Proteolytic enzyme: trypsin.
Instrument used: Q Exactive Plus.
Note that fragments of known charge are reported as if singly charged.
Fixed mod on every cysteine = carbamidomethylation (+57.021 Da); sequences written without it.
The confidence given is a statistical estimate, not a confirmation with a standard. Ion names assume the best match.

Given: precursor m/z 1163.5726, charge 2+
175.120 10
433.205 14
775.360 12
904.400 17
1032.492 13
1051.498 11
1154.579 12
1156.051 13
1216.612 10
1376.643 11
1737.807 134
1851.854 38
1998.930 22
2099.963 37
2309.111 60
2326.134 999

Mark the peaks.
175.12 (y1); 433.21 (y3); 775.36 (y6); 904.40 (y7); 1032.49 (y8); 1154.58 (parent-H2O 2+); 1216.61 (y10); 1376.64 (y11); 1737.81 (y14); 1851.85 (y15); 1998.93 (y16); 2099.96 (y17); 2326.13 (parent)

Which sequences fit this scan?
LLTFNPTYCALKELNDEER
Confidence: 99%
Runners-up: none

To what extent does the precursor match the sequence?
Compared with the calculated m/z (1163.5728), the error amounts to -0.2 ppm.